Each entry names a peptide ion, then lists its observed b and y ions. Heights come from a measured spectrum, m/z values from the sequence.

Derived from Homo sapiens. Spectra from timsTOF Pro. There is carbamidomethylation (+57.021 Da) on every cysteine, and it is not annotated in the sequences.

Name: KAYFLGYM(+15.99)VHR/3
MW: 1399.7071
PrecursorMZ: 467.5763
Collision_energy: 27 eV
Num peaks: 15
312.1779 84 y2
312.1812 40 b5++
363.2027 27 b3
389.6869 28 y6++
411.2463 100 y3
510.2711 52 b4
545.2755 32 b9++
558.2817 83 y4
601.2948 7 y9++
623.3552 29 b5
680.3766 49 b6
721.3450 27 y5
778.3665 47 y6
843.4399 16 b7
891.4506 12 y7

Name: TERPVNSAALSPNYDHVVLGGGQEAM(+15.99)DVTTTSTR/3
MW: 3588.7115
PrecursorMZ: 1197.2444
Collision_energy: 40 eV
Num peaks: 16
387.1987 100 b3
464.2463 64 y4
669.3441 73 b13++
765.4101 45 y7
784.3948 51 b7
876.9186 63 b16++
880.4371 43 y8
926.4528 56 b17++
926.4690 45 b9
975.9871 34 b18++
987.9811 60 y19++
1032.5291 89 b19++
1039.5531 12 b10
1232.5741 60 y23++
1368.1506 51 y26++
1413.1616 26 b27++

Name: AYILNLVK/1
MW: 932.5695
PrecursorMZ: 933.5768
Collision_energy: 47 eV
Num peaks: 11
235.1077 54 b2
348.1918 34 b3
359.2653 100 y3
461.2758 51 b4
473.3082 91 y4
575.3188 92 b5
586.3923 38 y5
688.4028 100 b6
699.4763 24 y6
787.4713 63 b7
862.5397 28 y7

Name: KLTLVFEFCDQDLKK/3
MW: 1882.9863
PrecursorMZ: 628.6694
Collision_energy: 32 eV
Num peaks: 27
242.1863 38 b2
275.2078 60 y2
343.2340 42 b3
388.2918 48 y3
416.2524 58 b7++
453.7211 27 y7++
456.3181 55 b4
503.3188 63 y4
527.2553 52 y8++
555.3865 70 b5
591.7766 9 y9++
631.3774 60 y5
665.3108 45 y10++
702.4549 85 b6
714.8450 66 y11++
746.4043 100 y6
748.8582 42 b12++
771.3871 56 y12++
821.9109 39 y13++
831.4975 51 b7
878.4529 30 y14++
906.4349 47 y7
978.5659 8 b8
1053.5034 66 y8
1182.5459 36 y9
1329.6144 48 y10
1428.6827 20 y11

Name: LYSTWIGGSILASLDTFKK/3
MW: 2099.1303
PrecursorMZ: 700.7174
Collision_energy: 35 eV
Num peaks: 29
275.2078 16 y2
277.1547 19 b2
364.1867 100 b3
422.2762 7 y3
455.2556 58 y8++
465.2344 33 b4
511.7977 46 y9++
523.3239 42 y4
568.3397 61 y10++
611.8557 43 y11++
638.3508 31 y5
640.3665 34 y12++
651.3137 7 b5
668.8772 40 y13++
725.4192 38 y14++
751.4349 55 y6
764.3978 70 b6
818.4589 66 y15++
838.4669 54 y7
868.9827 39 y16++
909.5040 75 y8
912.4987 47 y17++
994.0304 25 y18++
1022.5881 43 y9
1135.6721 34 y10
1222.7042 17 y11
1279.7256 25 y12
1336.7471 29 y13
1449.8312 18 y14

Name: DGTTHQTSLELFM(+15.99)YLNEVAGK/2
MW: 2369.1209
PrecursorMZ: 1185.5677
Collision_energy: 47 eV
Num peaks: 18
204.1343 51 y2
275.1714 59 y3
374.2398 74 y4
512.2100 100 b5
617.3253 74 y6
640.2686 61 b6
730.4094 62 y7
741.3162 90 b7
828.3483 56 b8
893.4727 12 y8
941.4323 11 b9
1040.5081 44 y9
1070.4749 42 b10
1183.5590 44 b11
1187.5765 82 y10
1300.6606 27 y11
1330.6273 27 b12
1542.7872 11 y13

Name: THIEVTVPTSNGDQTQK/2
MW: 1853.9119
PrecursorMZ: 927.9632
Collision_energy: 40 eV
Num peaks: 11
239.1139 91 b2
275.1714 72 y2
352.1979 87 b3
376.2191 96 y3
481.2405 100 b4
580.3090 72 b5
676.3260 88 y6
681.3566 49 b6
780.4250 67 b7
978.5255 55 b9
1075.5015 29 y10

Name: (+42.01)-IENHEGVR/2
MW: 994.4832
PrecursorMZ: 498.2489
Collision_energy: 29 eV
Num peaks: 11
274.1874 62 y2
285.1445 67 b2
331.2088 91 y3
460.2514 77 y4
536.2463 41 b4
597.3104 81 y5
665.2889 19 b5
711.3533 100 y6
722.3104 8 b6
821.3788 15 b7
840.3959 65 y7

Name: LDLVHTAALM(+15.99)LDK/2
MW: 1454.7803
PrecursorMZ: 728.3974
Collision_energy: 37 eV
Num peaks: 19
262.1397 41 y2
342.2024 97 b3
375.2238 61 y3
441.2708 20 b4
522.2592 61 y4
578.3297 46 b5
635.3433 33 y5
679.3774 39 b6
706.3804 11 y6
750.4145 39 b7
777.4175 100 y7
821.4516 20 b8
878.4652 51 y8
934.5356 36 b9
1015.5241 52 y9
1081.5710 63 b10
1114.5925 28 y10
1194.6552 44 b11
1227.6765 35 y11

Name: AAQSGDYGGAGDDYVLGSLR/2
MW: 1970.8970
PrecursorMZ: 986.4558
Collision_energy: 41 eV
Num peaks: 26
271.1401 58 b3
358.1721 80 b4
375.2350 47 y3
415.1936 62 b5
432.2565 98 y4
530.2205 91 b6
545.3406 62 y5
644.4090 64 y6
693.2839 100 b7
750.3053 85 b8
807.3268 69 b9
807.4723 36 y7
878.3639 78 b10
922.4993 42 y8
935.3854 58 b11
1037.5262 29 y9
1050.4124 29 b12
1094.5476 75 y10
1165.4392 29 b13
1165.5848 43 y11
1222.6062 34 y12
1279.6277 51 y13
1328.5026 34 b14
1540.6550 12 b16
1557.7180 33 y15
1701.7715 11 y17

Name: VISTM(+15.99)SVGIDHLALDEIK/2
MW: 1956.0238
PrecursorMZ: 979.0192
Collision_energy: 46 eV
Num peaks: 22
213.1598 13 b2
260.1969 79 y2
389.2395 78 y3
401.2395 27 b4
504.2664 75 y4
548.2748 43 b5
617.3505 70 y5
635.3069 24 b6
688.3876 100 y6
734.3753 22 b7
791.3968 49 b8
801.4716 26 y7
904.4808 12 b9
938.5306 47 y8
1019.5078 43 b10
1053.5575 45 y9
1166.6416 25 y10
1223.6631 11 y11
1322.7314 10 y12
1340.6879 11 b13
1409.7634 44 y13
1657.8466 23 y15

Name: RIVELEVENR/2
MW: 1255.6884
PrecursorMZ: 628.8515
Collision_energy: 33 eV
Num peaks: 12
289.1619 100 y2
369.2609 44 b3
498.3035 47 b4
517.2729 99 y4
740.4301 56 b6
759.3995 57 y6
839.4985 67 b7
888.4421 59 y7
968.5411 64 b8
987.5106 72 y8
1082.5841 17 b9
1100.5946 35 y9

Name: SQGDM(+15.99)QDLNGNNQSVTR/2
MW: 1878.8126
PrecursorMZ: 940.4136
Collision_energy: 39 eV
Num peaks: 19
216.0979 80 b2
273.1194 38 b3
276.1666 82 y2
375.2350 70 y3
388.1463 80 b4
462.2671 100 y4
535.1817 62 b5
590.3256 54 y5
663.2403 48 b6
704.3686 55 y6
778.2672 49 b7
818.4115 55 y7
875.4330 33 y8
891.3513 72 b8
989.4759 25 y9
1005.3942 40 b9
1062.4156 12 b10
1102.5599 25 y10
1217.5869 19 y11